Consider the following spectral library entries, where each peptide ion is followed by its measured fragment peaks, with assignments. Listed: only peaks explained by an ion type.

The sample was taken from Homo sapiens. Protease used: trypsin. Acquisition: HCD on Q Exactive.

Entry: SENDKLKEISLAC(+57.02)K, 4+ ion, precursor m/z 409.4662
MZ:378.180 y:100 annotation:y3; MZ:129.102 y:68 annotation:y1-H2O; MZ:307.143 y:59 annotation:y2; MZ:189.087 y:54 annotation:a2; MZ:147.113 y:46 annotation:y1
MZ:491.264 y:37 annotation:y4; MZ:578.294 y:32 annotation:y5; MZ:217.082 y:30 annotation:b2; MZ:130.086 y:22 annotation:y1-NH3; MZ:133.043 y:15 annotation:imm. C(cam)
MZ:102.055 y:14 annotation:imm. E; MZ:472.737 y:9 annotation:b8++; MZ:463.731 y:9 annotation:b8-H2O++; MZ:289.132 y:8 annotation:y2-H2O; MZ:687.329 y:8 annotation:b6
MZ:572.794 y:7 annotation:b10++; MZ:189.593 y:7 annotation:y3++; MZ:669.319 y:6 annotation:b6-H2O; MZ:290.116 y:6 annotation:y2-NH3
Chance of being right: 0.99

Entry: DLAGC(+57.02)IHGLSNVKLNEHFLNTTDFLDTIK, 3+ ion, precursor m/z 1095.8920
MZ:1329.193 y:100 annotation:y23++ 13C; MZ:1260.663 y:97 annotation:y22++ 13C; MZ:361.244 y:96 annotation:y3; MZ:767.349 y:95 annotation:b7; MZ:147.113 y:94 annotation:y1
MZ:736.423 y:78 annotation:y6; MZ:201.123 y:76 annotation:a2; MZ:229.118 y:76 annotation:b2; MZ:129.102 y:75 annotation:y1-H2O; MZ:1280.674 y:68 annotation:y11
MZ:476.271 y:63 annotation:y4; MZ:517.207 y:63 annotation:b5; MZ:1167.590 y:62 annotation:y10; MZ:1004.000 y:60 annotation:b18++ 13C; MZ:930.466 y:55 annotation:b17++ 13C
MZ:110.072 y:53 annotation:imm. H; MZ:1060.542 y:52 annotation:b19++ 13C; MZ:1427.742 y:51 annotation:y12; MZ:260.197 y:51 annotation:y2; MZ:1090.221 y:51 annotation:precursor-NH3+++
MZ:937.456 y:48 annotation:b9; MZ:1276.126 y:48 annotation:b23++ 13C; MZ:130.086 y:47 annotation:y1-NH3; MZ:1003.497 y:42 annotation:b18++; MZ:300.155 y:41 annotation:b3
MZ:929.965 y:41 annotation:b17++; MZ:739.354 y:40 annotation:a7; MZ:1237.599 y:38 annotation:b12; MZ:120.081 y:37 annotation:imm. F; MZ:1260.162 y:37 annotation:y22++
MZ:783.405 y:36 annotation:y13++ 13C; MZ:357.177 y:36 annotation:b4; MZ:824.370 y:35 annotation:b8; MZ:1328.694 y:35 annotation:y23++; MZ:782.904 y:33 annotation:y13++
MZ:1053.546 y:32 annotation:y9; MZ:952.496 y:28 annotation:y8; MZ:630.291 y:26 annotation:b6; MZ:589.356 y:26 annotation:y5; MZ:1060.042 y:25 annotation:b19++
MZ:1275.626 y:24 annotation:b23++
Chance of being right: 0.99

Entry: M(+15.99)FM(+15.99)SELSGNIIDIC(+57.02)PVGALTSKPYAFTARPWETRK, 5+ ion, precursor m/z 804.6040
MZ:793.099 y:100 annotation:y21+++ 13C; MZ:846.442 y:64 annotation:y22+++ 13C; MZ:792.765 y:58 annotation:y21+++; MZ:1188.643 y:56 annotation:y21++; MZ:922.479 y:39 annotation:y24+++ 13C
MZ:1090.583 y:38 annotation:y19++; MZ:1029.400 y:35 annotation:b9; MZ:1027.051 y:35 annotation:y17++ 13C; MZ:846.108 y:34 annotation:y22+++; MZ:960.175 y:25 annotation:y25+++ 13C
MZ:811.924 y:24 annotation:y13++; MZ:970.012 y:24 annotation:y16++; MZ:771.304 y:24 annotation:b6; MZ:133.043 y:23 annotation:imm. C(cam); MZ:1026.552 y:23 annotation:y17++
MZ:658.220 y:17 annotation:b5; MZ:727.725 y:17 annotation:y19+++ 13C; MZ:919.989 y:16 annotation:y15++ 13C; MZ:922.144 y:16 annotation:y24+++; MZ:389.149 y:16 annotation:int. DIC(+57.02)
MZ:1142.484 y:14 annotation:b10; MZ:357.159 y:13 annotation:int. C(+57.02)PV; MZ:229.118 y:13 annotation:int. ID; MZ:201.123 y:13 annotation:int. LS; MZ:342.202 y:12 annotation:int. IID
MZ:404.261 y:11 annotation:y3; MZ:919.489 y:11 annotation:y15++; MZ:259.104 y:10 annotation:int. SGN; MZ:1062.071 y:10 annotation:y18++; MZ:959.839 y:10 annotation:y25+++
MZ:858.335 y:10 annotation:b7; MZ:727.392 y:10 annotation:y19+++; MZ:1140.116 y:9 annotation:y20++; MZ:442.146 y:9 annotation:b3; MZ:129.102 y:9 annotation:y1-H2O
MZ:798.428 y:8 annotation:y6-H2O; MZ:325.187 y:8 annotation:int. PVGA; MZ:640.210 y:8 annotation:b5-H2O; MZ:1268.662 y:7 annotation:y22++; MZ:875.972 y:7 annotation:y14++
MZ:295.111 y:7 annotation:b2; MZ:274.122 y:7 annotation:int. IC(+57.02); MZ:915.358 y:6 annotation:b8; MZ:502.232 y:6 annotation:int. IDIC(+57.02); MZ:172.072 y:6 annotation:int. GN
Chance of being right: 0.99

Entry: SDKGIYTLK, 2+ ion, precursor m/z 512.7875
MZ:129.102 y:100 annotation:y1-H2O; MZ:694.412 y:73 annotation:y6; MZ:147.113 y:40 annotation:y1; MZ:130.086 y:26 annotation:y1-NH3; MZ:411.757 y:26 annotation:y7++
MZ:524.307 y:18 annotation:y4; MZ:822.506 y:18 annotation:y7; MZ:260.197 y:15 annotation:y2; MZ:403.244 y:13 annotation:y7-NH3++; MZ:361.244 y:12 annotation:y3
MZ:747.365 y:10 annotation:b7-H2O; MZ:388.182 y:9 annotation:b4; MZ:501.266 y:9 annotation:b5; MZ:765.377 y:9 annotation:b7; MZ:469.270 y:9 annotation:y8++
MZ:435.223 y:9 annotation:int. GIYT; MZ:136.076 y:9 annotation:imm. Y; MZ:203.066 y:8 annotation:b2; MZ:676.401 y:8 annotation:y6-H2O; MZ:664.329 y:8 annotation:b6
MZ:637.391 y:8 annotation:y5; MZ:175.071 y:8 annotation:a2; MZ:503.782 y:7 annotation:precursor-H2O++; MZ:244.129 y:7 annotation:int. DK; MZ:370.172 y:6 annotation:b4-H2O
MZ:313.150 y:5 annotation:b3-H2O; MZ:360.190 y:5 annotation:a4; MZ:473.271 y:5 annotation:a5; MZ:878.461 y:4 annotation:b8; MZ:334.175 y:4 annotation:int. GIY
MZ:860.453 y:3 annotation:b8-H2O; MZ:331.162 y:3 annotation:b3; MZ:242.186 y:3 annotation:y2-H2O; MZ:247.108 y:3 annotation:int. YT-H2O; MZ:506.299 y:3 annotation:y4-H2O
MZ:462.270 y:3 annotation:int. KGIY; MZ:737.380 y:3 annotation:a7; MZ:483.258 y:2 annotation:b5-H2O; MZ:636.335 y:2 annotation:a6; MZ:265.118 y:2 annotation:int. YT
MZ:460.264 y:2 annotation:y8-H2O++; MZ:850.466 y:2 annotation:a8; MZ:937.532 y:2 annotation:y8
Chance of being right: 0.99

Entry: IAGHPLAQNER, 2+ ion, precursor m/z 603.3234
MZ:827.435 y:100 annotation:y7; MZ:351.214 y:24 annotation:a4; MZ:110.071 y:15 annotation:imm. H; MZ:379.208 y:14 annotation:b4; MZ:167.093 y:11 annotation:int. GH-CO
MZ:195.088 y:7 annotation:int. GH; MZ:617.299 y:6 annotation:y5; MZ:730.383 y:5 annotation:y6; MZ:546.781 y:5 annotation:y10++; MZ:266.125 y:5 annotation:int. AGH
MZ:1021.516 y:5 annotation:y9; MZ:414.221 y:4 annotation:y7++; MZ:482.751 y:4 annotation:y8++; MZ:810.409 y:4 annotation:y7-NH3; MZ:473.746 y:3 annotation:y8-H2O++
MZ:175.119 y:3 annotation:y1; MZ:511.262 y:3 annotation:y9++; MZ:157.134 y:2 annotation:a2; MZ:546.262 y:2 annotation:y4; MZ:1092.553 y:1 annotation:y10
MZ:476.260 y:1 annotation:b5; MZ:809.424 y:1 annotation:y7-H2O; MZ:185.128 y:1 annotation:b2; MZ:964.491 y:1 annotation:y8
Chance of being right: 0.99